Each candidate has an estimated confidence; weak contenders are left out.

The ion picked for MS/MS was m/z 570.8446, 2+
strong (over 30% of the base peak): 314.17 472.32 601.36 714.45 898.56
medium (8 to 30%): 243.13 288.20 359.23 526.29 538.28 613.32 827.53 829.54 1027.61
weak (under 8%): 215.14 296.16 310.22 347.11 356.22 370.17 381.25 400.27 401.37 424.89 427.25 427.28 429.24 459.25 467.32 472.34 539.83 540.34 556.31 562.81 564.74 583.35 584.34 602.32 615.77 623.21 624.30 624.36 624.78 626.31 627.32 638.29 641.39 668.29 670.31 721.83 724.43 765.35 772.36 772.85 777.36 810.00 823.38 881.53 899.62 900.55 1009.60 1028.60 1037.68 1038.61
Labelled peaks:
215.14 a2
243.13 b2
288.20 y2
296.16 b3-H2O
314.17 b3
356.22 internal LLE
359.23 y3
427.25 b4
472.32 y4
540.34 b5
583.35 y5-H2O
584.34 y5-NH3
601.36 y5
714.45 y6
827.53 y7
881.53 y8-NH3
898.56 y8
1009.60 y9-H2O
1027.61 y9
Matches: {"LEALLELALR": "near certain"}
Modified residues: none
Monoisotopic mass: 1139.6914 Da
Precursor mass error: -14.7 ppm
Source protein: Gamma-tubulin complex component 2 (TUBGCP2, Q9BSJ2)
Location: 551-560
Organism: Homo sapiens

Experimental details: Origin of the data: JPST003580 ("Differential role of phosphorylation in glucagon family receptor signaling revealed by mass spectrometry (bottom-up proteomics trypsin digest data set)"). The sample originates from Homo sapiens. Recorded for this sample: strain: FreeStyle 293-F; material: cells; treatment: vehicle (DMSO); time: 10 min. Peptides were produced with trypsin as the protease.